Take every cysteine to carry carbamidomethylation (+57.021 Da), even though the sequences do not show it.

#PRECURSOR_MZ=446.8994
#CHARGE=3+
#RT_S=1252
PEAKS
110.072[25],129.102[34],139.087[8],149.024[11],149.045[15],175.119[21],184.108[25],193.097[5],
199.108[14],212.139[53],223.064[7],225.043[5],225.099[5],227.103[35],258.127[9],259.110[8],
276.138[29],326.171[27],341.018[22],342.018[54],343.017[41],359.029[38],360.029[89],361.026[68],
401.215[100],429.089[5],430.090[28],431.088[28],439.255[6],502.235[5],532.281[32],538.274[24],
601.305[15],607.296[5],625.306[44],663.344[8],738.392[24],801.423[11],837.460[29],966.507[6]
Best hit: M[Oxidation]KPEVLSHPER
Certainty: 99%
Modified residues: oxidation on M1
Monoisotopic mass: 1337.6762 Da
Share of listed intensity explained: 47%
From protein: Trehalase (TREH, O43280)
Residues: 142-152
Protein's organism: Homo sapiens
Measured neutral mass: 1337.676 Da
Marked peaks: 110.07 = imm(H), 175.12 = y1, 212.14 = b2-CH4SO, 258.13 = b2-H2O, 259.11 = b2-NH3, 276.14 = b2, 326.17 = int(PEV), 401.22 = y3, 439.26 = int(PEVL), 502.24 = b4, 532.28 = y9²⁺, 538.27 = y4, 601.31 = b5, 607.30 = y5-H2O, 625.31 = y5, 663.34 = int(PEVLSH), 738.39 = y6, 801.42 = b7, 837.46 = y7, 966.51 = y8

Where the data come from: The biological material was derived from Homo sapiens. The protease used was trypsin. Fragmentation by HCD.